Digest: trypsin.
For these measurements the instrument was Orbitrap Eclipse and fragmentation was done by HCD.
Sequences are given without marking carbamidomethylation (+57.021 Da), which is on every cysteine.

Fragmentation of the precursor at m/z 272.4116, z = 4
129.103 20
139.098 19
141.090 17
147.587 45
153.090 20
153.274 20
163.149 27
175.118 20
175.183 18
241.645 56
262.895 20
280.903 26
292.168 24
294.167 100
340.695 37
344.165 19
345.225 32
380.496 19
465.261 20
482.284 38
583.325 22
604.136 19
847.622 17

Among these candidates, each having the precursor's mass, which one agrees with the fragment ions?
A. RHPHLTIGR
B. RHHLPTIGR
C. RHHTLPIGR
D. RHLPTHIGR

D. Tally of matched b and y ions: 4 for A, 4 for B, 4 for C and 9 for D.

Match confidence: 99%
Identified fragments: [(147.587, "b2 2+"), (175.118, "y1"), (241.645, "y4 2+"), (292.168, "y5 2+"), (294.167, "b2"), (340.695, "y6 2+"), (345.225, "y3"), (465.261, "y4-NH3"), (482.284, "y4"), (583.325, "y5")]